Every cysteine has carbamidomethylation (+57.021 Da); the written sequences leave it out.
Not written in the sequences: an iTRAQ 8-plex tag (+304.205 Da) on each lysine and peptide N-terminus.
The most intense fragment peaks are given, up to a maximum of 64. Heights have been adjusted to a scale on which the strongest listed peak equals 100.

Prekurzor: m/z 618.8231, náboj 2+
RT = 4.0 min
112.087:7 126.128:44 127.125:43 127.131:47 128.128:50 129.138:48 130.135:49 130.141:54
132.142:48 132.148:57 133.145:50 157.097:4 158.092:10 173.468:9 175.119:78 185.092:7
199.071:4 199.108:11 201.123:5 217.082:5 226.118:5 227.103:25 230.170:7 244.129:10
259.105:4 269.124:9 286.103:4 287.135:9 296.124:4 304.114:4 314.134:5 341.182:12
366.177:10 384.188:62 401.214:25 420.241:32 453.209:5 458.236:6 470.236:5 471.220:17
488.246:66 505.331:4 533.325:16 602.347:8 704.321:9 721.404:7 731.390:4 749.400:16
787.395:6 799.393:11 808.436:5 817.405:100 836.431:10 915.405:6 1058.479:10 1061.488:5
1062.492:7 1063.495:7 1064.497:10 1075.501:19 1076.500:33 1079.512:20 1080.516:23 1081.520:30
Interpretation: DISESPER
Confidence: almost certain
Modifications: only the fixed ones
Formula: C44[13C]7H85N14[15N]O20
Precursor error: +1.3 ppm
Matched intensity: 39%
Cleavages seen: 5 of 7
Protein match: Threonine--tRNA ligase, cytoplasmic (THS1, P04801)
Residues: 191-198
Taxon: Saccharomyces cerevisiae
Fragment ions: y1 +R at 175.119, y3 +PE at 401.214, y4 +S at 488.246, y6 +SE at 704.321, y7 +I at 817.405, b1 +D at 420.241, b2 +I at 533.325, b4 +SE at 749.400, b5 +S at 836.431, y1-NH3 at 158.092, y2-NH3 at 287.135, y3-NH3 at 384.188, y4-H2O at 470.236, y4-NH3 at 471.220, y7-H2O at 799.393, b3-H2O at 602.347, b4-H2O at 731.390, a2 at 505.331, a4 at 721.404, a5 at 808.436, int(SES-H2O) at 286.103, int(ESP-H2O) at 296.124, int(SES) at 304.114, int(ESP) at 314.134, immonium R-NH3 at 112.087

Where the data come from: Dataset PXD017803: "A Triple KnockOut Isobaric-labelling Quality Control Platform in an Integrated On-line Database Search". The sample comes from Saccharomyces cerevisiae. Protease for the digest: trypsin. Precursor fragmentation: HCD.